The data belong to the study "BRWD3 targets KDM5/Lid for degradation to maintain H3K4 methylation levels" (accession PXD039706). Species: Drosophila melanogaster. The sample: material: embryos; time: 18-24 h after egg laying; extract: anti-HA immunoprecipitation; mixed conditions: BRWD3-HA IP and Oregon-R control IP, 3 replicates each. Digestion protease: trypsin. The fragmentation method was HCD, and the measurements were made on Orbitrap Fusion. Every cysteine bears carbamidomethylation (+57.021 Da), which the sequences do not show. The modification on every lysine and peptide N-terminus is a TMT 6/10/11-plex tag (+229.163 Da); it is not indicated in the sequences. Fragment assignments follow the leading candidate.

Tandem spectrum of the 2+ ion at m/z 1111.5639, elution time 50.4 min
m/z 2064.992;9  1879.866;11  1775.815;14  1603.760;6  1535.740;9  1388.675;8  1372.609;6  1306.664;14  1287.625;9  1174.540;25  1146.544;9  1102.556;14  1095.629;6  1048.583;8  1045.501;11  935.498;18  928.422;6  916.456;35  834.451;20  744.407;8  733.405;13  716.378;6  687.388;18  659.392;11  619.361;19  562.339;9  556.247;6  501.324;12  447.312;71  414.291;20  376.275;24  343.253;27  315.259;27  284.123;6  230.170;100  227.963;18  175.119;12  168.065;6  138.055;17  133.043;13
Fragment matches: 376.275 is y1+, 447.312 is y2+, 562.339 is y3+, 619.361 is y4+, 733.405 is y5+, 834.451 is y6+, 935.498 is y7+, 1048.583 is y8+, 1306.664 is y10+, 1535.740 is y13+, 1879.866 is y17+, 343.253 is b1+, 414.291 is b2+, 501.324 is b3+, 687.388 is b5+, 744.407 is b6+, 916.456 is b8+, 1045.501 is b9+, 1174.540 is b10+, 1287.625 is b11+, 1388.675 is b12+, 1603.760 is b14+, 1775.815 is b16+, 716.378 is y5-NH3+, 315.259 is a1+, 659.392 is a5+, 1146.544 is a10+, 1102.556 is parent-H2O++, 230.170 is intact tag
Rank 1: IASGEGGDEELTTNGDAK (0.99)
Modified residues: only the fixed ones | Calculated monoisotopic mass: 2221.1116 Da | Mass error: +0.7 ppm | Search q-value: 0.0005 | Protein's organism: Drosophila melanogaster | Measured neutral mass: 2221.113 Da | Order taken from the database: G4-E5, G7-D8